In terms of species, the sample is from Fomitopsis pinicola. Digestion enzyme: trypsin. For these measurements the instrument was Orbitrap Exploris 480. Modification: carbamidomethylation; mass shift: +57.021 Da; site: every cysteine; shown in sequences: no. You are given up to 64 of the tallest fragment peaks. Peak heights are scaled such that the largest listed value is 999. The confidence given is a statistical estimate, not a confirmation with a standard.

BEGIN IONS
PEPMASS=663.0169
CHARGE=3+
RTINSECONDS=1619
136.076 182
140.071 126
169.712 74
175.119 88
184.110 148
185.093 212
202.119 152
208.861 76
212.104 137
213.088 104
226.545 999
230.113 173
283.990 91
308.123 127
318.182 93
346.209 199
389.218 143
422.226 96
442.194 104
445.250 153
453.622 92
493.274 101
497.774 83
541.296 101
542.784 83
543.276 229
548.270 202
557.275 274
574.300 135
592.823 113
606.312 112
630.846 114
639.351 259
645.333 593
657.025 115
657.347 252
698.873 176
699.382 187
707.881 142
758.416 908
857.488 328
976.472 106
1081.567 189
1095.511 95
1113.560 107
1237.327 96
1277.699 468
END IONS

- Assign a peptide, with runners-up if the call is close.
  1. QTTEIHPVSHVIAENGVR (confidence 0.99)

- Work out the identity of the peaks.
  - 175.119: y1
- 202.119: a2
- 212.104: b2-18
- 213.088: b2-17
- 230.113: b2
- 442.194: b4-18
- 445.250: y4
- 497.774: y9(2+)
- 541.296: y10(2+)
- 557.275: y5-17
- 574.300: y5
- 606.312: b11-18(2+)
- 630.846: y12-17(2+)
- 639.351: y12(2+)
- 645.333: y6
- 657.347: prec-17(3+)
- 698.873: b13-17(2+)
- 707.881: y13(2+)
- 758.416: y7
- 857.488: y8
- 976.472: b9-17
- 1081.567: y10
- 1277.699: y12

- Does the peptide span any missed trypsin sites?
  Missed cleavages: none.

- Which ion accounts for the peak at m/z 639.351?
  Ion: y12(2+). m/z: 639.351. Corresponds to the last 12 residues (PVSHVIAENGVR), charge 2+.

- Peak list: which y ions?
  y1, y4, y5, y6, y7, y8, y9, y10, y12 and y13.